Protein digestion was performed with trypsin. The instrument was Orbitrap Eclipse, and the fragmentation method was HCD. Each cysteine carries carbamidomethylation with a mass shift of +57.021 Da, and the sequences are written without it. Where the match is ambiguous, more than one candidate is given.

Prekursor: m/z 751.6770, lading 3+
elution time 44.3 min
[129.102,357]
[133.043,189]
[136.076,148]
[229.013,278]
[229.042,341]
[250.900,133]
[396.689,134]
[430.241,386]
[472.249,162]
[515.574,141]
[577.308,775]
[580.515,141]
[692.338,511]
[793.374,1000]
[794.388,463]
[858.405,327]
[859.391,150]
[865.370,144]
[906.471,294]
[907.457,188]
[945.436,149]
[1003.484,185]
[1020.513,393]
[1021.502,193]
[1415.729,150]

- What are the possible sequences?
  KTNQQEESCQNLTDFPSAR
Chance of being right: 99%

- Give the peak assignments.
  793.374 -> y7, 577.308 -> y5, 692.338 -> y6, 1020.513 -> y9, 430.241 -> y4, 858.405 -> b7, 906.471 -> y8, 133.043 -> imm(C(cam)), 1003.484 -> y9-NH3, 472.249 -> b4, 945.436 -> b8

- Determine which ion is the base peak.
  The m/z 793.374 peak is y7, meaning the last 7 residues (TDFPSAR), charge 1+.

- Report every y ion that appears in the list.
  y4, y5, y6, y7, y8 and y9.